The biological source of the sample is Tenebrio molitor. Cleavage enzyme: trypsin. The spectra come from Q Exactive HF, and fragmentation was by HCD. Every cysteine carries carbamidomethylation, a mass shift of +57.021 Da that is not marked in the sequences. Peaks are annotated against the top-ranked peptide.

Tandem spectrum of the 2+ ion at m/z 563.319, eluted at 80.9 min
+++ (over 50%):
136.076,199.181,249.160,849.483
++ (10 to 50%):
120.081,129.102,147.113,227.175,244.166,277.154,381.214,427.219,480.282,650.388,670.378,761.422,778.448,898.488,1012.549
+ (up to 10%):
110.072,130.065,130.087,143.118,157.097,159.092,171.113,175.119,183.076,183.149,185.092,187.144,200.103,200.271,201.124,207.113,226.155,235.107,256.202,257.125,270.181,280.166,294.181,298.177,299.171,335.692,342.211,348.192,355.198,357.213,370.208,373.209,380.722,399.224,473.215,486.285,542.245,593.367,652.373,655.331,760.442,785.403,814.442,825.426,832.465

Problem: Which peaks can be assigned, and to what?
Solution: immonium Y at 136.076; a2 at 249.160; y8 at 849.483; y3 at 381.214; b2 at 277.154; y6 at 650.388; y1-H2O at 129.102; immonium F at 120.081; y9 at 1012.549; y4 at 480.282; y1 at 147.113; y7-NH3 at 761.422; y7 at 778.448; y2 at 294.181; int. YA-CO at 207.113; int. GL-CO at 143.118; int. AQGL at 370.208; y1-NH3 at 130.087; int. AQG at 257.125; int. AQ at 200.103; int. YA at 235.107; b3 at 348.192; y5 at 593.367; int. QGL at 299.171; y7-H2O at 760.442; b8 at 832.465; b8-H2O at 814.442; int. GLV at 270.181; int. GL at 171.113; int. GLVS at 357.213; y7-H2O²⁺ at 380.722

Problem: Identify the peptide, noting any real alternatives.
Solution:
1. LYAQGLVSFK | 99%

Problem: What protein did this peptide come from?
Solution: Cathepsin L (GEV33_010893, A0A8J6LA68), residues 319 to 328; number of other genes with the same peptide: 6.

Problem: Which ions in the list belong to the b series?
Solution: b2, b3 and b8.

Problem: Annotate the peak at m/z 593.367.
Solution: Ion: y5. m/z: 593.367. Corresponds to the last 5 residues (LVSFK), charge 1+.